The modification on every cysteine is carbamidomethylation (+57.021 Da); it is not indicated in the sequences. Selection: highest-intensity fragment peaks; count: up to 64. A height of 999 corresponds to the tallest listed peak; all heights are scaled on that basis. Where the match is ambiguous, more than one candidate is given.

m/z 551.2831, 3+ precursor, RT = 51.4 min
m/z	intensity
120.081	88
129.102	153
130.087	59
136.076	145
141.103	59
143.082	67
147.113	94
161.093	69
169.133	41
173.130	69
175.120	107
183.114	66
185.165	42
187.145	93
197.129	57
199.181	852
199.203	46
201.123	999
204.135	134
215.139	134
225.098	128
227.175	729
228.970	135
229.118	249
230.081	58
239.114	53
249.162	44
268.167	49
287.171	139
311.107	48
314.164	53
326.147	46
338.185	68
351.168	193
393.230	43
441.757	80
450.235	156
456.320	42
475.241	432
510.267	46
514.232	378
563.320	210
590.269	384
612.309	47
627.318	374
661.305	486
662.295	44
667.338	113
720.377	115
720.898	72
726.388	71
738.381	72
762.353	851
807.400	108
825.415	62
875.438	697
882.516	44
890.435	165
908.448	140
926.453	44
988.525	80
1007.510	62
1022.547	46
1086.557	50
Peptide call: DLLSHTASTVLYM[+15.9949]GK (secure)
Mods: oxidation on M13
Intensity explained: 40%
Cleavages seen: 12 of 14
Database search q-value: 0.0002
Peak assignments:
120.081	88	n/a
129.102	153	y1-H2O
130.087	59	y1-NH3
136.076	145	Imm-Y
141.103	59	n/a
143.082	67	n/a
147.113	94	y1
161.093	69	n/a
169.133	41	n/a
173.130	69	n/a
175.120	107	n/a
183.114	66	n/a
185.165	42	n/a
187.145	93	n/a
197.129	57	n/a
199.181	852	n/a
199.203	46	n/a
201.123	999	a2
204.135	134	y2
215.139	134	n/a
225.098	128	n/a
227.175	729	n/a
228.970	135	n/a
229.118	249	b2
230.081	58	n/a
239.114	53	n/a
249.162	44	n/a
268.167	49	n/a
287.171	139	y3-CH4SO
311.107	48	n/a
314.164	53	y5²⁺
326.147	46	SHT internal
338.185	68	LSH internal
351.168	193	y3
393.230	43	n/a
441.757	80	n/a
450.235	156	y4-CH4SO
456.320	42	n/a
475.241	432	n/a
510.267	46	n/a
514.232	378	y4
563.320	210	y5-CH4SO
590.269	384	n/a
612.309	47	y11²⁺
627.318	374	y5
661.305	486	n/a
662.295	44	n/a
667.338	113	b6
720.377	115	b7-H2O
720.898	72	n/a
726.388	71	y6
738.381	72	b7
762.353	851	n/a
807.400	108	b8-H2O
825.415	62	b8
875.438	697	n/a
882.516	44	n/a
890.435	165	n/a
908.448	140	b9-H2O
926.453	44	b9
988.525	80	n/a
1007.510	62	b10-H2O
1022.547	46	n/a
1086.557	50	y10
Further peaks fit a co-eluting peptide: LLITADGGWR [z=2] - y1 175.120, b2 227.175, y4 475.241, y5 590.269, y6 661.305, y7 762.353, y8 875.438, y9 988.525

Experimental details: Sample details: organism: Metallosphaera javensis; material: whole cells; treatment: none (host monoculture). Protein cleavage by trypsin. Mass spectrometer: Orbitrap Exploris 480. Fragmentation method: HCD.